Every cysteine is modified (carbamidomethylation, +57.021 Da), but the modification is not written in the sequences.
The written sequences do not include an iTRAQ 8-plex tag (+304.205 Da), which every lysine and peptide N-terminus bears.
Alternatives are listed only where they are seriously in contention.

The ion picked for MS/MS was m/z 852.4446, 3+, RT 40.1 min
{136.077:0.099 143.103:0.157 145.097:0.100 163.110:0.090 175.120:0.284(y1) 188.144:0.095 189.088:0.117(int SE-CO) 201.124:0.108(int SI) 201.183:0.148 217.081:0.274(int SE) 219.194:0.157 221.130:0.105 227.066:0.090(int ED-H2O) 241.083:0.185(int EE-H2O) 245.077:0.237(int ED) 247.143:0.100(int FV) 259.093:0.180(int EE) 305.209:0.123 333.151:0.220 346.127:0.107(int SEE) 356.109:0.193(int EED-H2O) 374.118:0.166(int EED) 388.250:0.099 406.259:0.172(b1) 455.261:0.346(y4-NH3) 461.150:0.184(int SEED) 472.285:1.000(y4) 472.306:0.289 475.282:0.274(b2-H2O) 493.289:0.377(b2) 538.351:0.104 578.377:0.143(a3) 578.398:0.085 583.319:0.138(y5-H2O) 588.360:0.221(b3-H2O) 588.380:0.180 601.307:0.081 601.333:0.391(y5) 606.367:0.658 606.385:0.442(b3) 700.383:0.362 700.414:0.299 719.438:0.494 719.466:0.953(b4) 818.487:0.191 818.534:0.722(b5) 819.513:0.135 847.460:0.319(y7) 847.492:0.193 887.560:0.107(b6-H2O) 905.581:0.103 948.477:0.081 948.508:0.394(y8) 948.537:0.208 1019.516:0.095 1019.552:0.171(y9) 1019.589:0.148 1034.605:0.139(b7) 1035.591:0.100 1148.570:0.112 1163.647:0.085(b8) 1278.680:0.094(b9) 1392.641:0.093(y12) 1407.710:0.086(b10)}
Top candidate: TSILVSEEDEEATFVEPSLR
Match probability: 0.99
Molecular formula: C104[13C]7H179N26[15N]O41
Calculated mass: 2554.2957 Da
From protein: Fructose-1,6-bisphosphatase, cytosolic (Ahy_A05g021850, A0A444YX51)
Location: 94-113
Organism: Arachis hypogaea
Order taken from the database: S6-E7, F14-V15, P17-L19

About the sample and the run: The sample under study is from Arachis hypogaea. Recorded for this sample: run type: fraction series; material: shell; extract: high-pH reversed-phase peptide fraction; itraq channels: mixed treatment conditions. Enzymatic digestion was performed using trypsin. Mass spectrometer used: TripleTOF 5600.